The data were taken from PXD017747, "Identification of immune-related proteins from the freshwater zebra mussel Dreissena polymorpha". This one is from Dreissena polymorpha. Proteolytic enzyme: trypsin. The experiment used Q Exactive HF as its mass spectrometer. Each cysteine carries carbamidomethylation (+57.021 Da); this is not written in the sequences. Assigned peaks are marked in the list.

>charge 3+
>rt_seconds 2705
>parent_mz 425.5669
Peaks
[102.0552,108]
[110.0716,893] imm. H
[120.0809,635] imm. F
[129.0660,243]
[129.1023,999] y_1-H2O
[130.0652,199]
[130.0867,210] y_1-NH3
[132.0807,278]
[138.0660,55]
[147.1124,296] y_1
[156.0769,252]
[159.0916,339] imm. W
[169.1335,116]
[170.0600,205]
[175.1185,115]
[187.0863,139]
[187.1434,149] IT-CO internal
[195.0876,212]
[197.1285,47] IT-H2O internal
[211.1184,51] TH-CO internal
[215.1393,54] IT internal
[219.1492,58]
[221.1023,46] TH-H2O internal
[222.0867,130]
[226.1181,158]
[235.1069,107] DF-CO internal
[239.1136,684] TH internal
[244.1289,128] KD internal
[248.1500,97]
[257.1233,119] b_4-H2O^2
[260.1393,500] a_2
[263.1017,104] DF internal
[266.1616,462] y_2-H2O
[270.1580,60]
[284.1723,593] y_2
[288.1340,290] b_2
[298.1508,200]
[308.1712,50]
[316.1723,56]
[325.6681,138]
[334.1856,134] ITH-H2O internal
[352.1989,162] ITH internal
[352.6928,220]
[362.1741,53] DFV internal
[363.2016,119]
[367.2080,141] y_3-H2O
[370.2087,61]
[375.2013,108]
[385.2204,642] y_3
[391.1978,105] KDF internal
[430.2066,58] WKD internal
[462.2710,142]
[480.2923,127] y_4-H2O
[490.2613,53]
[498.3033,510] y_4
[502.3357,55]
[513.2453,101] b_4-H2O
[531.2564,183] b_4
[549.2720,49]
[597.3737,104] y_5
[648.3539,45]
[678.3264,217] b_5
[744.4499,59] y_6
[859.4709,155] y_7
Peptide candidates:
1. TWKDFVITHK 99%
Mods: none
Formula: C61H91N15O15
Precursor error: -2.4 ppm
Share of listed intensity explained: 72%
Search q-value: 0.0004
Measured neutral mass: 1273.679 Da